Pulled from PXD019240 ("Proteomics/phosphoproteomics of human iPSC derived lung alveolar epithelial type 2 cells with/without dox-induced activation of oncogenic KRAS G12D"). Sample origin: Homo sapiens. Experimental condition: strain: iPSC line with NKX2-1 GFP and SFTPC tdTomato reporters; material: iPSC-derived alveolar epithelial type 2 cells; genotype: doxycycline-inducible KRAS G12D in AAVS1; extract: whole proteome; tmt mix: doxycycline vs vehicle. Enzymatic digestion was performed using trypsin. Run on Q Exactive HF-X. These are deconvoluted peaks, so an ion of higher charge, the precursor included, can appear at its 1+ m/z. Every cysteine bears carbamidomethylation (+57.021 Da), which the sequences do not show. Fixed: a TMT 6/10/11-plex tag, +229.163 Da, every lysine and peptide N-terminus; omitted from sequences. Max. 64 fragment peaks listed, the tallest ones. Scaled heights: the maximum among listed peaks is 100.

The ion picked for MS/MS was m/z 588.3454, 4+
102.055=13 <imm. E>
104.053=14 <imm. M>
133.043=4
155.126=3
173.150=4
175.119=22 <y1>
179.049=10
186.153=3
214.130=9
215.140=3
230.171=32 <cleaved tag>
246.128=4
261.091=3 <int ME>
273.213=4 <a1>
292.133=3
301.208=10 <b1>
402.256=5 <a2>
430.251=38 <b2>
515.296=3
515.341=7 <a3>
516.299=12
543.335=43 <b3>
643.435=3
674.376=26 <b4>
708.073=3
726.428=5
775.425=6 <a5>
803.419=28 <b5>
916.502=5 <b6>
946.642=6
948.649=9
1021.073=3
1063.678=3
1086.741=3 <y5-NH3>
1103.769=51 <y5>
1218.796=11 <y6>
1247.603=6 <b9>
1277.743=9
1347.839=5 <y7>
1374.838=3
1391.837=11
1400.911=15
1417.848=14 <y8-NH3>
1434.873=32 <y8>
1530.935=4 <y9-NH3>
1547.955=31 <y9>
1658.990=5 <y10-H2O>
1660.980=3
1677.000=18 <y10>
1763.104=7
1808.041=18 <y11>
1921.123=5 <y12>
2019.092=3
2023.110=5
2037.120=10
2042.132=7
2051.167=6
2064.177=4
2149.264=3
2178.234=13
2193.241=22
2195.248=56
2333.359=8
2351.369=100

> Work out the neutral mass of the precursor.
The expression (m/z − 1.00728) × 4 evaluates to 2349.352 Da.

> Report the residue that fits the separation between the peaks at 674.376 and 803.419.
The gap is 129.043, which matches glutamate (E), residue mass 129.043.

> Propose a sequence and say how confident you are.
AELMEISEDKTKIR
Probability correct: 0.99

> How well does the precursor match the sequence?
-0.9 ppm, based on a calculated m/z of 588.3459.

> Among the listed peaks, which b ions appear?
b1, b2, b3, b4, b5, b6 and b9.

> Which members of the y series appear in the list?
y1, y5, y6, y7, y8, y9, y10, y11 and y12.

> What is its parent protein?
Lupus La protein (SSB, P05455), residues 77 to 90.